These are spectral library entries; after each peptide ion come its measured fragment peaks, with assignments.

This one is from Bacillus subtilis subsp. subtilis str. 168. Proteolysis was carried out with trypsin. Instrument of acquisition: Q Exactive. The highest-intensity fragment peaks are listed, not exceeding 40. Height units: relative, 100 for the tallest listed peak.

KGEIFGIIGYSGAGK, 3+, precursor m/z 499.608
104.017	20	?
104.053	17	?
110.072	23	?
120.081	100	imm. F
129.102	30	y(1)-H2O
130.086	60	y(1)-NH3
136.076	46	imm. Y
147.112	10	y(1)
157.097	13	?
159.073	10	?
175.106	10	?
175.120	18	?
185.165	28	?
186.125	11	b(2)
187.144	16	?
191.118	25	?
192.069	31	?
193.684	10	?
196.096	9	?
203.103	18	?
203.392	10	?
212.023	58	?
215.139	11	?
224.040	15	?
230.342	10	?
244.128	16	?
332.189	13	y(4)
412.266	16	?
419.226	24	y(5)
502.108	10	?
525.360	10	?
632.336	26	b(6)
639.312	66	y(7)
641.877	20	?
745.422	52	b(7)
818.126	12	?
826.504	16	?
954.967	11	?
Certainty: 0.99